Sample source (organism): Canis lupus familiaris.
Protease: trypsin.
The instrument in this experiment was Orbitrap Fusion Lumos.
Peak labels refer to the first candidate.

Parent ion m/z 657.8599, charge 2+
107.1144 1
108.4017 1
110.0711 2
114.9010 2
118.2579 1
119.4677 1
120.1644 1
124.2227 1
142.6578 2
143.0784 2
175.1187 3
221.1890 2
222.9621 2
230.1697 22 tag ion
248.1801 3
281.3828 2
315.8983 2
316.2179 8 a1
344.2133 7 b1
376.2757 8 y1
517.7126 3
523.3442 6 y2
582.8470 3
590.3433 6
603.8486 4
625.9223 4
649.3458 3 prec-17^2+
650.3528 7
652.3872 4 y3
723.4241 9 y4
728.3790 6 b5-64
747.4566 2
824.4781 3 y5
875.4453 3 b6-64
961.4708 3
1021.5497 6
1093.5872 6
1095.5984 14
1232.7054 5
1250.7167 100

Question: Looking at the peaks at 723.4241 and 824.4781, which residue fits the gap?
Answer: The distance between the peaks is 101.0540, which fits the residue mass of threonine (T), 101.0477.

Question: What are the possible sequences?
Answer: [TMT6plex]-NM[Oxidation]TAEFK[TMT6plex], very strong

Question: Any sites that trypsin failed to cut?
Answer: Missed cleavages: none.

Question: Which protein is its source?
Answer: Ribosomal RNA processing 1B (RRP1B, A0A8C0SI09), residues 670 to 676.

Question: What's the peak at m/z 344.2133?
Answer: At m/z 344.2133 the ion is b1, which denotes the first residue (N), charge 1+.

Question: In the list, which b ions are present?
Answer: b1.